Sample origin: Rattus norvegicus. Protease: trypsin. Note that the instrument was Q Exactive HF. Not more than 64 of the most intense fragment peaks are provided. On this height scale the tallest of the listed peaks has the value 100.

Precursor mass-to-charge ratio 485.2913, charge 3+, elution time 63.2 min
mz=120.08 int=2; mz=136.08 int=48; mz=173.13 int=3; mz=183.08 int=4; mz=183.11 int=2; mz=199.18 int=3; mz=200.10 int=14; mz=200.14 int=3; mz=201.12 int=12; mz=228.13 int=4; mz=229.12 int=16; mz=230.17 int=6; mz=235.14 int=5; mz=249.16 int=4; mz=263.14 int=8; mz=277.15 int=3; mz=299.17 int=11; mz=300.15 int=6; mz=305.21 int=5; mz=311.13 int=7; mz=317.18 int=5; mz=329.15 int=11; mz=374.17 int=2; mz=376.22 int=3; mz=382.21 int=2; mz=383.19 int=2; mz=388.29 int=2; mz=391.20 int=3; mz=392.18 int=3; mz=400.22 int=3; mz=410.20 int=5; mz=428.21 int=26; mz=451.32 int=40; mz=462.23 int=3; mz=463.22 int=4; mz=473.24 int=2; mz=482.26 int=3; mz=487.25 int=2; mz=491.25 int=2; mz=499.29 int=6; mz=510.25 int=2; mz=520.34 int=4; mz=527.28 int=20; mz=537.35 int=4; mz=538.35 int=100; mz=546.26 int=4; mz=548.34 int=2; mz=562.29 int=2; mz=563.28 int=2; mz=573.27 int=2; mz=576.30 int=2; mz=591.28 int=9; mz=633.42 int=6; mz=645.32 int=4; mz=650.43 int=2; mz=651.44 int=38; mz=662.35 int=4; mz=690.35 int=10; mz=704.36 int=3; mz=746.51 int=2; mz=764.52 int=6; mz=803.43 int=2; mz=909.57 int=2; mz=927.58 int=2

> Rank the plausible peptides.
#1 VEAQVYILSK(+304.21) | 99%

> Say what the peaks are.
451.32 y(1)
538.35 y(2)
651.44 y(3)
764.52 y(4)
927.58 y(5)
229.12 b(2)
300.15 b(3)
428.21 b(4)
527.28 b(5)
690.35 b(6)
803.43 b(7)
520.34 y(2)-H2O
633.42 y(3)-H2O
746.51 y(4)-H2O
909.57 y(5)-H2O
410.20 b(4)-H2O
510.25 b(5)-NH3
201.12 a(2)
400.22 a(4)
499.29 a(5)
662.35 a(6)
200.10 int(AQ)
200.14 int(QV-CO)
228.13 int(QV)
235.14 int(VY-CO)
249.16 int(YI-CO)
263.14 int(VY)
277.15 int(YI)
299.17 int(AQV)
311.13 int(EAQ-H2O)
329.15 int(EAQ)
376.22 int(VYI)
391.20 int(QVY)
462.23 int(AQVY)
136.08 Y immonium
305.21 tag ion

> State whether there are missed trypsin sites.
Zero missed sites.

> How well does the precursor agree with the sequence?
The deviation from the calculated m/z of 485.2910 is +0.5 ppm.

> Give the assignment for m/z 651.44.
The signal at m/z 651.44 is annotated y(3): the last 3 residues (LSK), charge 1+.

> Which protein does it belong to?
Elongation factor Tu, mitochondrial (Tufm, P85834), residues 352 to 361; the same sequence is also encoded elsewhere (other genes: 1).